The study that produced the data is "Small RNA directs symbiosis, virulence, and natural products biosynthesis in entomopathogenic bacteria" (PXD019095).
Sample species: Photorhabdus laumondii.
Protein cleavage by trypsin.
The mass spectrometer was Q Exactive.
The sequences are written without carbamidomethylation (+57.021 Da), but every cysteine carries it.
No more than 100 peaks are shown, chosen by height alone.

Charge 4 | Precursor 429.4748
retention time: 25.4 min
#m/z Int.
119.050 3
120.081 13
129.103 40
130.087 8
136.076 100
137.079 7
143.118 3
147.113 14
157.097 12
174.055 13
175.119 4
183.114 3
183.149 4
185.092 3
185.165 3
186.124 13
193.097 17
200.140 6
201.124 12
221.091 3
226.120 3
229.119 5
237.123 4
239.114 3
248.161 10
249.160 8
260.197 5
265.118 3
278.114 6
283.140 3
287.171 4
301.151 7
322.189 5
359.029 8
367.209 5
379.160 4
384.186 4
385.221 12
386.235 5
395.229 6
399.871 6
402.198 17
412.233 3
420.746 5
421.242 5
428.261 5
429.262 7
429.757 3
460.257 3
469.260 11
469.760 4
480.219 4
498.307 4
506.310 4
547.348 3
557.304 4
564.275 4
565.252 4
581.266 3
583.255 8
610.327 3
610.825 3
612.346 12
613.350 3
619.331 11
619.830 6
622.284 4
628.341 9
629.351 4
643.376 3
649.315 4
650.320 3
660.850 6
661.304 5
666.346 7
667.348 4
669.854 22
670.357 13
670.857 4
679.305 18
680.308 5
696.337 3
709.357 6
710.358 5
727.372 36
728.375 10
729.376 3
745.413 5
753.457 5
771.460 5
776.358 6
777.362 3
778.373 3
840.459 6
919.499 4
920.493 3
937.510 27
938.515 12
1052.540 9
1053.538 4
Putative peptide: VGGYTGKDPLDNLHTK 99%
Molecular formula: C75H119N21O25 | Theoretical neutral mass: 1713.8686 Da | Precursor mass error: +0.9 ppm | Cleavages seen: 12 of 15 | Protein match: Periplasmic oligopeptide-binding protein OppA (oppA, A0A6L9JM17) | Organism: Photorhabdus laumondii | Neutral mass: 1713.870 Da | Specificity: one end was not made by the enzyme
Peak assignments: {"129.10": "a2", "130.09": "y1-NH3", "136.08": "Imm-Y", "137.08": "Imm-Y isotope", "147.11": "y1", "157.10": "b2", "186.12": "a3", "193.10": "int(GY-CO)", "201.12": "int(LD-CO)", "221.09": "int(GY)", "229.12": "int(LD)", "237.12": "int(YT-CO)", "239.11": "int(HT)", "248.16": "y2", "265.12": "int(YT)", "278.11": "int(GGY)", "287.17": "int(TGK)", "301.15": "int(GKD)", "367.21": "y3-H2O", "379.16": "int(GGYT)", "385.22": "y3", "402.20": "int(TGKD)", "460.26": "y8-H2O 2+", "469.26": "y8 2+", "469.76": "y8 2+ isotope", "480.22": "int(DNLH)", "498.31": "y4", "610.33": "y11-H2O 2+", "610.83": "y11-H2O 2+ isotope", "612.35": "y5", "613.35": "y5 isotope", "619.33": "y11 2+", "619.83": "y11 2+ isotope", "660.85": "y12-H2O 2+", "669.85": "y12 2+", "670.36": "y12 2+ isotope", "670.86": "y12 2+ 2nd isotope", "709.36": "y6-H2O", "710.36": "y6-H2O isotope", "727.37": "y6", "728.38": "y6 isotope", "729.38": "y6 2nd isotope", "778.37": "b8", "840.46": "y7", "919.50": "y8-H2O", "920.49": "y8-H2O isotope", "937.51": "y8", "938.52": "y8 isotope", "1052.54": "y9", "1053.54": "y9 isotope"}